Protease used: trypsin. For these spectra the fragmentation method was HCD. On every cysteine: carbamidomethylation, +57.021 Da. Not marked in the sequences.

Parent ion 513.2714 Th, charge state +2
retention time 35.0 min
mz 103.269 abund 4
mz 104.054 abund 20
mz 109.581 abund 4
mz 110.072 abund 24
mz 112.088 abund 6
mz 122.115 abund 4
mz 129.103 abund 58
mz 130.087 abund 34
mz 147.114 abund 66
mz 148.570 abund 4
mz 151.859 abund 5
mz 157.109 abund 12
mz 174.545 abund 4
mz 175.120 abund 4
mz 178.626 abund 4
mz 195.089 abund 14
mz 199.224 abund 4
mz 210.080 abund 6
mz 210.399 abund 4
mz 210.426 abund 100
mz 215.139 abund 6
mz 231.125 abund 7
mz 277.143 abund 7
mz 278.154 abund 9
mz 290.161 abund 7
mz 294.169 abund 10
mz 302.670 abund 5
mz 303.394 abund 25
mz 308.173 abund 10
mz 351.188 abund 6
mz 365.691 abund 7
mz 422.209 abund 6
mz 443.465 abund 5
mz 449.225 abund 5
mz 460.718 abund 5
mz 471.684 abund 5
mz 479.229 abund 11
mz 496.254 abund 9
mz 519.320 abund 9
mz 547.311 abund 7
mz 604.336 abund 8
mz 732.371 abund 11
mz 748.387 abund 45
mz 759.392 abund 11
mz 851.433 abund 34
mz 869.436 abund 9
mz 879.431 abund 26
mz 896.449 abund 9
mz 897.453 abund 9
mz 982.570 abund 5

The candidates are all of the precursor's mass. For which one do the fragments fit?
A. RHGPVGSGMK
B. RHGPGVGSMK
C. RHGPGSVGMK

The peptide is RHGPVGSGMK (A). Counting the matched b and y ions gives 13 for A, 11 for B and 8 for C.

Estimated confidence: confident, 99%
Peaks accounted for:
- 147.114: y1
- 278.154: y2
- 422.209: y4
- 479.229: y5
- 732.371: y8
- 869.436: y9
- 294.169: b2
- 351.188: b3
- 547.311: b5
- 604.336: b6
- 302.670: b6++
- 748.387: b8
- 879.431: b9
- 129.103: y1-H2O
- 130.087: y1-NH3
- 851.433: y9-H2O
- 277.143: b2-NH3
- 365.691: b8-H2O++
- 519.320: a5
- 195.089: int. HG
- 104.054: M immonium
- 110.072: H immonium
- 112.088: R-NH3 immonium